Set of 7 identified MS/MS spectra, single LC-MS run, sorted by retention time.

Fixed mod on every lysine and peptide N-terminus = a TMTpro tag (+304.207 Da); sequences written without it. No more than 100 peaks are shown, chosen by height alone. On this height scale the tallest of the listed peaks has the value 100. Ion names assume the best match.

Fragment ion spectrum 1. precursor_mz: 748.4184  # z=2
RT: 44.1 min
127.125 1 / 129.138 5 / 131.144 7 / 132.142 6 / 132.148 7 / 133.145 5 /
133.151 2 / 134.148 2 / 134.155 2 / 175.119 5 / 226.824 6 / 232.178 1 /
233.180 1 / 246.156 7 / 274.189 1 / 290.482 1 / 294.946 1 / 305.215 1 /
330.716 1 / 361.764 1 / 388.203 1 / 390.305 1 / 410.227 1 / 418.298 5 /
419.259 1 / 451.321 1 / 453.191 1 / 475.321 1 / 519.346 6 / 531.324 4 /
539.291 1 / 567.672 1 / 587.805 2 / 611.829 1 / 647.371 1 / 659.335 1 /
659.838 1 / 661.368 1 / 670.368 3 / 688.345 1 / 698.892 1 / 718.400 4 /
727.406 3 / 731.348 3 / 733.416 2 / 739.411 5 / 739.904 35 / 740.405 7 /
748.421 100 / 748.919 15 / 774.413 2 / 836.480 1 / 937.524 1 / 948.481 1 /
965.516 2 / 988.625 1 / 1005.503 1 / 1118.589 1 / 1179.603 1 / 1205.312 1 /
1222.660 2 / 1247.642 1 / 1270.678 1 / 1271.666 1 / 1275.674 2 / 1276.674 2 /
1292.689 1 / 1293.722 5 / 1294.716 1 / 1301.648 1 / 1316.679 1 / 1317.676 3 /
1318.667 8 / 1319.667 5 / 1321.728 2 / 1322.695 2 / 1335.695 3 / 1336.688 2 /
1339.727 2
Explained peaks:
mz,ion
175.119,y1 +R
274.189,y2 +V
531.324,y5 +GIS
774.413,y7 +NE
539.291,y9^2 +FR
419.259,b1 +N
836.480,b4 +FRN
965.516,b5 +E
1222.660,b8 +GIS
611.829,b8^2
1321.728,b9 +V
661.368,b9^2
948.481,b5-NH3
1005.503,b6-NH3
1118.589,b7-NH3
937.524,a5
1293.722,a9
739.411,prec-H2O^2
739.904,prec-NH3^2
748.421,prec^2
305.215,tag ion
127.125,reporter
129.138,reporter
131.144,reporter
132.142,reporter
132.148,reporter
133.145,reporter
133.151,reporter
134.148,reporter
134.155,reporter
740.405,prec-NH3^2 iso1
748.919,prec^2 iso1
1294.716,a9 iso1
Possible identities:
1) NFRNEGISVR 0.95
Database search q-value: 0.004; Observed mass: 1494.822 Da; Residues whose order the peaks leave open: F2-R3, G6-S8

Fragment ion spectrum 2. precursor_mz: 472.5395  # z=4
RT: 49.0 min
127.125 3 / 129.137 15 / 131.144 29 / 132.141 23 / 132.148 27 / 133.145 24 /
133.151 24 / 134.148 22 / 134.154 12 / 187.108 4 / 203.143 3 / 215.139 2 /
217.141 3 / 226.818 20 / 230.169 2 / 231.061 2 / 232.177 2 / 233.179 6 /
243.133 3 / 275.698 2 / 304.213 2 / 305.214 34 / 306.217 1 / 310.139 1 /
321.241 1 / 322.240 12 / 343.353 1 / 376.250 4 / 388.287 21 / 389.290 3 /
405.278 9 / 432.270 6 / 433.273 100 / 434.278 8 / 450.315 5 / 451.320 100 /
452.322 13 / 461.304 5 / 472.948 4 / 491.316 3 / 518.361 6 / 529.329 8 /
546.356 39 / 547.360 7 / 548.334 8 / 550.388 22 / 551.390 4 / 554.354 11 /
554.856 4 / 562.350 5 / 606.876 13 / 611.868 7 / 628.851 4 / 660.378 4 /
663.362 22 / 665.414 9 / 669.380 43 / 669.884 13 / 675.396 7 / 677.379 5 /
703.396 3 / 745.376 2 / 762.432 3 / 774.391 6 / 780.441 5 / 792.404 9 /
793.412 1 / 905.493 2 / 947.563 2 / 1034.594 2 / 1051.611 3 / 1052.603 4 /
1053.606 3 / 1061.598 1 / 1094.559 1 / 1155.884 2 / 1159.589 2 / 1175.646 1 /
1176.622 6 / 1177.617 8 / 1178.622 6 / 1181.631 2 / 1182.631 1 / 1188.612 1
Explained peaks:
mz,ion
451.320,y1 +K
550.388,y2 +V
275.698,y2^2
665.414,y3 +D
780.441,y4 +D
606.876,y5^2 +K
433.273,b1 +Q
546.356,b2 +L
675.396,b3 +E
554.354,b4^2 +K
611.868,b5^2 +D
669.380,b6^2 +D
762.432,y4-H2O
529.329,b2-NH3
660.378,b6-H2O^2
405.278,a1
518.361,a2
215.139,int. LE-CO
231.061,int. DD
243.133,int. LE
548.334,int. KD
562.350,int. EK
663.362,int. KDD
677.379,int. EKD
792.404,int. EKDD
305.214,tag ion
127.125,reporter
129.137,reporter
131.144,reporter
132.141,reporter
132.148,reporter
133.145,reporter
133.151,reporter
134.148,reporter
134.154,reporter
306.217,tag ion iso1
434.278,b1 iso1
452.322,y1 iso1
547.360,b2 iso1
551.390,y2 iso1
554.856,b4^2 iso1
669.884,b6^2 iso1
793.412,int. EKDD iso1
Possible identities:
1) QLEKDDVK 0.99
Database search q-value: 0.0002; Observed mass: 1886.129 Da; Residues whose order the peaks leave open: none

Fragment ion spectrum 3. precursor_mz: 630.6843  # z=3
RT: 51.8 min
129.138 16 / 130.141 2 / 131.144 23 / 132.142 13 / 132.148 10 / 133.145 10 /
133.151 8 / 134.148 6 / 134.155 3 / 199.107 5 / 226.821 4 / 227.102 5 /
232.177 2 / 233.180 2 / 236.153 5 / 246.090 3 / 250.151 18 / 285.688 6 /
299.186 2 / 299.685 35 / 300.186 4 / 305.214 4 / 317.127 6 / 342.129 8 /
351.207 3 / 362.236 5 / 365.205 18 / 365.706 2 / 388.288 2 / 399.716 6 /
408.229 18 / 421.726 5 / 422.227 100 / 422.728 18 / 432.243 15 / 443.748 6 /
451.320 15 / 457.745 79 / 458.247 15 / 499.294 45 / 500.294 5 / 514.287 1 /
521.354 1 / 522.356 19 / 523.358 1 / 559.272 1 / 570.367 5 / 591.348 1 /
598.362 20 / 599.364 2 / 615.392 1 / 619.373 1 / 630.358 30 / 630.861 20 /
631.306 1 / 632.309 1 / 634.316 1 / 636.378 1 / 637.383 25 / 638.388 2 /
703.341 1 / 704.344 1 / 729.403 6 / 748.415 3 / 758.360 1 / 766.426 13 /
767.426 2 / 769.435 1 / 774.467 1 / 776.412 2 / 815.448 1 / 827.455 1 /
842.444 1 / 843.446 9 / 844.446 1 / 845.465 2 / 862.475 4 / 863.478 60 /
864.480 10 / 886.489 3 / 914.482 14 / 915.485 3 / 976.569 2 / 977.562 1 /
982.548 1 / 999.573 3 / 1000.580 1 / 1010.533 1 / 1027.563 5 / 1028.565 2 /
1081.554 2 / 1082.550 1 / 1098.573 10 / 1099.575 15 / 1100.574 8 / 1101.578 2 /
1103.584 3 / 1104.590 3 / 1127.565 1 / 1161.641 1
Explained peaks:
mz,ion
451.320,y1 +K
522.356,y2 +A
637.383,y3 +D
766.426,y4 +E
863.478,y5 +P
432.243,y5^2
976.569,y6 +L
1161.641,y8 +NA
362.236,b1 +G
499.294,b2 +H
250.151,b2^2
598.362,b3 +V
299.685,b3^2
729.403,b4 +M
365.205,b4^2
843.446,b5 +N
422.227,b5^2
914.482,b6 +A
457.745,b6^2
1027.563,b7 +L
514.287,b7^2
619.373,y3-H2O
748.415,y4-H2O
845.465,y5-H2O
1010.533,b7-NH3
570.367,a3
815.448,a5
886.489,a6
999.573,a7
199.107,int. PE-CO
227.102,int. PE
246.090,int. MN
317.127,int. MNA
342.129,int. PED
305.214,tag ion
129.138,reporter
130.141,reporter
131.144,reporter
132.142,reporter
132.148,reporter
133.145,reporter
133.151,reporter
134.148,reporter
134.155,reporter
300.186,b3^2 iso1
365.706,b4^2 iso1
422.728,b5^2 iso1
458.247,b6^2 iso1
500.294,b2 iso1
523.358,y2 iso1
599.364,b3 iso1
638.388,y3 iso1
767.426,y4 iso1
844.446,b5 iso1
864.480,y5 iso1
915.485,b6 iso1
1000.580,a7 iso1
1028.565,b7 iso1
Possible identities:
1) GHVMNALPEDAK 0.99
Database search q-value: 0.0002; Observed mass: 1889.031 Da; Residues whose order the peaks leave open: none

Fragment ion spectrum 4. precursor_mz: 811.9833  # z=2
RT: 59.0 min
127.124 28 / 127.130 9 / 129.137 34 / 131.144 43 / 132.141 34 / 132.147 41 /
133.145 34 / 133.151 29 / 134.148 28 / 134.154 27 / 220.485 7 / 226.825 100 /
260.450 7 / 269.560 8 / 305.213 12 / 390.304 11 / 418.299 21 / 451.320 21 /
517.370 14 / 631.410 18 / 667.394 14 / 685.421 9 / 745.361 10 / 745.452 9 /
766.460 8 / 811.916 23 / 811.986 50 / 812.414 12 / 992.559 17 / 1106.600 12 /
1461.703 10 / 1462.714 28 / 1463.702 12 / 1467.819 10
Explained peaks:
mz,ion
451.320,y1 +K
667.394,y3 +TD
766.460,y4 +V
992.559,y6 +PE
1106.600,y7 +N
418.299,b1 +I
517.370,b2 +V
631.410,b3 +N
390.304,a1
811.986,prec^2
305.213,tag ion
127.124,reporter
127.130,reporter
129.137,reporter
131.144,reporter
132.141,reporter
132.147,reporter
133.145,reporter
133.151,reporter
134.148,reporter
134.154,reporter
Possible identities:
1) IVNPEVTDK 0.99
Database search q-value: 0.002; Observed mass: 1621.952 Da; Residues whose order the peaks leave open: P4-E5, T7-D8

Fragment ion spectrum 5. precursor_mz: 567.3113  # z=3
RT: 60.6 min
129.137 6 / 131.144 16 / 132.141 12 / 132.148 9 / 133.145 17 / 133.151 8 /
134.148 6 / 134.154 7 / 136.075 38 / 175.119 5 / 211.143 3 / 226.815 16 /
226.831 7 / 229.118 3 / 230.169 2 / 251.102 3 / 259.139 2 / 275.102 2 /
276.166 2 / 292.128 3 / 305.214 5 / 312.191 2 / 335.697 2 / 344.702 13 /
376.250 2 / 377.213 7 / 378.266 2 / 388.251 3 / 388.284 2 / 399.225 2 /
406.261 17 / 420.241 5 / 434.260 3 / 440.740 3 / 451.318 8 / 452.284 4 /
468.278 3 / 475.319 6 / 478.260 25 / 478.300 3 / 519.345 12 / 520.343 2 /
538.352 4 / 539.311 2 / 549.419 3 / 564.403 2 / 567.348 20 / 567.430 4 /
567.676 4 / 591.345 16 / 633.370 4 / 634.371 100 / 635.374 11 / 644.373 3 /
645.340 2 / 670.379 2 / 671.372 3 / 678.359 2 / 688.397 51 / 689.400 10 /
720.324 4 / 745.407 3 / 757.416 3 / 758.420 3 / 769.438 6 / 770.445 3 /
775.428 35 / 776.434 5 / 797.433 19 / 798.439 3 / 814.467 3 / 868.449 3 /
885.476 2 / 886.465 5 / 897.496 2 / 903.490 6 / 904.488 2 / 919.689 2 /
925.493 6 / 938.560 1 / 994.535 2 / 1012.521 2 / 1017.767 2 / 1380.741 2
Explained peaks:
mz,ion
175.119,y1 +R
276.166,y2 +T
377.213,y3 +T
478.260,y4 +T
591.345,y5 +L
688.397,y6 +P
344.702,y6^2
775.428,y7 +S
903.490,y8 +Q
406.261,b1 +T
519.345,b2 +L
634.371,b3 +D
797.433,b4 +Y
925.493,b5 +Q
1012.521,b6 +S
259.139,y2-NH3
671.372,y6-NH3
335.697,y6-H2O^2
757.416,y7-H2O
885.476,y8-H2O
886.465,y8-NH3
378.266,a1
769.438,a4
897.496,a5
211.143,int. PL
229.118,int. LD
292.128,int. YQ
312.191,int. PLT
399.225,int. SPLT
136.075,imm Y
305.214,tag ion
129.137,reporter
131.144,reporter
132.141,reporter
132.148,reporter
133.145,reporter
133.151,reporter
134.148,reporter
134.154,reporter
520.343,b2 iso1
635.374,b3 iso1
689.400,y6 iso1
758.420,y7-H2O iso1
770.445,a4 iso1
776.434,y7 iso1
798.439,b4 iso1
904.488,y8 iso1
Possible identities:
1) TLDYQSPLTTTR 0.99
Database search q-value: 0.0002; Observed mass: 1698.912 Da; Residues whose order the peaks leave open: none

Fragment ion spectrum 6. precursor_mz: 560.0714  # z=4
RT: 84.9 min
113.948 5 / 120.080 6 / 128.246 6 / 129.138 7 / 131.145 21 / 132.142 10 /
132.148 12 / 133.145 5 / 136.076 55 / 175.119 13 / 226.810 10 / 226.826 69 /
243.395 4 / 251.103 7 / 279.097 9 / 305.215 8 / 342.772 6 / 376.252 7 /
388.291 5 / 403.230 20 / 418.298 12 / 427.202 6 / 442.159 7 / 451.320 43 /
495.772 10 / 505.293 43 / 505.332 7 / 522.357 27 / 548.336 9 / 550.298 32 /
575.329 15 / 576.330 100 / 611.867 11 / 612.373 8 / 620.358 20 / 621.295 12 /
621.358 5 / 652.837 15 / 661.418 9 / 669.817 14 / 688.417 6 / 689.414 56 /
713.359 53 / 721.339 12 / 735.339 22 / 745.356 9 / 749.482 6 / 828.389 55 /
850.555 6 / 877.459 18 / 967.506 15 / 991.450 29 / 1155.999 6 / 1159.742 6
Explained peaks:
mz,ion
451.320,y1 +K
522.357,y2 +A
749.482,y4 +NI
418.298,b1 +I
505.332,b2 +S
620.358,b3 +D
877.459,b5 +EQ
305.215,tag ion
129.138,reporter
131.145,reporter
132.142,reporter
132.148,reporter
133.145,reporter
621.358,b3 iso1
Possible identities:
1) ISDEQLDQAIANIAK 0.90
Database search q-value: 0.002; Observed mass: 2236.256 Da; Residues whose order the peaks leave open: E4-Q5, L6-A11, N12-I13
Likely also present: AEALYDYFVER, charge 3, m/z 560.62; its peaks: y1 175.119, y3 403.230, b2 505.293, y4 550.298, b3 576.330, b4 689.414, y5 713.359, y6 828.389, b6 967.506, y7 991.450

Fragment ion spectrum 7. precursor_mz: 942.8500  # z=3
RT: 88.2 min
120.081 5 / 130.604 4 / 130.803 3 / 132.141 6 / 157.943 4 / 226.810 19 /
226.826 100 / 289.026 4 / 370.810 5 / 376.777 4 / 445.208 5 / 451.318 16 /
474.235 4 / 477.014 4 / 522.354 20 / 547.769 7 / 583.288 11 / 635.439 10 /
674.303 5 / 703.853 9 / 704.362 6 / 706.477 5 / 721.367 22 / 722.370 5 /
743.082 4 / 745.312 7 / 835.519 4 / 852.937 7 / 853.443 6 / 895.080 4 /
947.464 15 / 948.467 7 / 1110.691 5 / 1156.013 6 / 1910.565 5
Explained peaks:
mz,ion
451.318,y1 +K
522.354,y2 +A
635.439,y3 +I
706.477,y4 +A
835.519,y5 +E
721.367,b4
947.464,b6 +PE
445.208,int. PEFA
120.081,imm F
132.141,reporter
722.370,b4 iso1
948.467,b6 iso1
Possible identities:
1) AESEPEFAQLINATSVEAIAK 0.90
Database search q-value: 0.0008; Observed mass: 2825.528 Da; Residues whose order the peaks leave open: A1-E4, P5-E6, F7-V16

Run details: The digest was prepared with trypsin. The mass spectrometer was Orbitrap Fusion Lumos.